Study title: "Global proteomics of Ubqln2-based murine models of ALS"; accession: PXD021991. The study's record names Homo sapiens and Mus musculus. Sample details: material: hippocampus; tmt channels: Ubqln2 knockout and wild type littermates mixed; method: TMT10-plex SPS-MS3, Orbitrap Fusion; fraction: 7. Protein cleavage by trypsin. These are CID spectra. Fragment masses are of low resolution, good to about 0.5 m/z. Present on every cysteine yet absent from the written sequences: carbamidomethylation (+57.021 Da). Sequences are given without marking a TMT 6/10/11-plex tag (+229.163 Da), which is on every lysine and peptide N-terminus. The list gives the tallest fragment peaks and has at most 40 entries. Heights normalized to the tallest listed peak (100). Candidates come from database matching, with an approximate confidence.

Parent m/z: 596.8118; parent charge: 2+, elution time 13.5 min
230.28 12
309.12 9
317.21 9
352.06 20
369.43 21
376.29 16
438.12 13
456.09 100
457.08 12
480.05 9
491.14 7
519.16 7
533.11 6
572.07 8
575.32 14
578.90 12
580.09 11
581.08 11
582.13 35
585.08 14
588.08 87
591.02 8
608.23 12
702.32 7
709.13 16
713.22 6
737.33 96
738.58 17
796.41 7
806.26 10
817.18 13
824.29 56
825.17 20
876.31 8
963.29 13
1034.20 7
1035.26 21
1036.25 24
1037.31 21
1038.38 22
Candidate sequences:
1. SYQESPPR (0.99)
Modifications: only the fixed ones | Molecular formula: C49[13C]4H82N13[15N]O17 | Theoretical neutral mass: 1191.6087 Da | Precursor mass error: +0.3 ppm | Matched intensity: 60% | Cleavages seen: 5 of 7 | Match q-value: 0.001 | Stretches of unproven order: P6-R8
Annotation:
b1 317.21
y3-17 352.06
y4-18 438.12
y4 456.09
y4 iso1 457.08
b2 480.05
y5 585.08
prec-18^2 588.08
b3-17 591.02
b3 608.23
y6 713.22
b4 737.33
a5 796.41
b5-18 806.26
b5 824.29
b5 iso1 825.17
y7 876.31